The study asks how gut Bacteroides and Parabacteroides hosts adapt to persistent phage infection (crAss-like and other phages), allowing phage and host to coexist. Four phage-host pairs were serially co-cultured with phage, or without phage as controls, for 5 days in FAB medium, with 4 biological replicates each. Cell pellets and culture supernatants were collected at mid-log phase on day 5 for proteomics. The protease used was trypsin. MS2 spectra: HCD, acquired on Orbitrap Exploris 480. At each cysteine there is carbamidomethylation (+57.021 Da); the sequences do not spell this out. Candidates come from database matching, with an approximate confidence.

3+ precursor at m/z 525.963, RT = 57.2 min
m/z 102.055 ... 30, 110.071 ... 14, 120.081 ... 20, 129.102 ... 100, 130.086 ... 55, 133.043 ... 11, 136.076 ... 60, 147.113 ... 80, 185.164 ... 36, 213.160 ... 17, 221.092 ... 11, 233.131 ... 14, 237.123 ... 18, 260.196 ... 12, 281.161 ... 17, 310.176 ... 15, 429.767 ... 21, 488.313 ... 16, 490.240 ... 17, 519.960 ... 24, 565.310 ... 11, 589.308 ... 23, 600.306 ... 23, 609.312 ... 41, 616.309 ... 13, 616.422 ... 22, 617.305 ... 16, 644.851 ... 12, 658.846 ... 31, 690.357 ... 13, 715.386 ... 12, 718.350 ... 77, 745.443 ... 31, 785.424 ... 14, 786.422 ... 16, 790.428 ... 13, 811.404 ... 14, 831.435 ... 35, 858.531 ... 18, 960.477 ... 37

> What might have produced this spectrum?
AFRDVELEKEVLK
Confidence: 99%
Not ruled out: none in contention

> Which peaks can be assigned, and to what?
y1 (147.113), y2 (260.196), y6 (745.443), y7 (858.531), y7(2+) (429.767), b4 (490.240), b5 (589.308), b6 (718.350), b7 (831.435), b8 (960.477), b10(2+) (609.312), b11(2+) (658.846), b12(2+) (715.386), y1-H2O (129.102), y1-NH3 (130.086), b10-H2O(2+) (600.306), a6 (690.357), precursor-H2O(3+) (519.960), internal-VL-CO (185.164), internal-VL (213.160), E immonium (102.055), F immonium (120.081)

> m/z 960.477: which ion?
The peak at m/z 960.477 belongs to b8, i.e. the first 8 residues (AFRDVELE), charge 1+.

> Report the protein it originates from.
Fumarate hydratase class I (DWX27_11400, A0AAQ0LSI1, Bacteroides intestinalis), residues 267 to 279 (shared; other genes: 2).

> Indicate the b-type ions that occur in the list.
b4, b5, b6, b7, b8, b10, b11 and b12.